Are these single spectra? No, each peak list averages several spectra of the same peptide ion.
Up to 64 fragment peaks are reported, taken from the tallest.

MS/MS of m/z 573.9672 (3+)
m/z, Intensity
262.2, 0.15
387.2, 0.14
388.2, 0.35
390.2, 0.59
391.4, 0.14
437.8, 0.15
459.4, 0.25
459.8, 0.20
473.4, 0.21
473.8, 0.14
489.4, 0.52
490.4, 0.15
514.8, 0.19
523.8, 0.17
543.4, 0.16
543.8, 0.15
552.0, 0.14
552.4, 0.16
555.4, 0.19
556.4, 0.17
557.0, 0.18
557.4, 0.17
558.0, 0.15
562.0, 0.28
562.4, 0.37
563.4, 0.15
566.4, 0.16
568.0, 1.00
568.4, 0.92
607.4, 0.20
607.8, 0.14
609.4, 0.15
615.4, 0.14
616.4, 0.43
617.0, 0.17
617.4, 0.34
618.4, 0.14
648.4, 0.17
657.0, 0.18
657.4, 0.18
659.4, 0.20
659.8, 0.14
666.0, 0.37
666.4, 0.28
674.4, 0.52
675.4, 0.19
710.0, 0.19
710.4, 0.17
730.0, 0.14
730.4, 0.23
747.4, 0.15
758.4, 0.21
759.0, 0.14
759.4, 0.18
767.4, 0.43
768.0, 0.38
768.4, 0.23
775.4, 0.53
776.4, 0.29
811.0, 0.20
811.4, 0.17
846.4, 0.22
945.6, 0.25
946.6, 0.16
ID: VSDTTDKVVTGQVQSR (confidence 0.99)
Molecular formula: C70H122N22O28
Theoretical neutral mass: 1718.8799 Da
Share of listed intensity explained: 54%
Stretches of unproven order: T5-K7, S15-R16
Assignments:
- parent-H2O+++, 568.0
- y3, 390.2
- y7, 775.4
- y4, 489.4
- y6, 674.4
- y14++, 767.4
- b12++, 616.4
- b13++, 666.0
- y7++, 388.2
- y5, 617.4
- y7 13C, 776.4
- b9, 945.6
- b8, 846.4
- b9++, 473.4
- y7-NH3 or y14-H2O++, 758.4
- y12++, 659.4
- y15++, 811.0
- y13++, 710.0
- y6 13C, 675.4
- b10++, 523.8
- b11++, 552.4
- b9 13C, 946.6
- y8++, 437.8
- y2, 262.2
- b7, 747.4
- y4 13C, 490.4
- b14++, 730.0
- y3 13C, 391.4
- y5 13C, 618.4

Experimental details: The specimen is from Danio rerio. The fragments were produced by CID. Fragment m/z values are accurate only to about 0.5.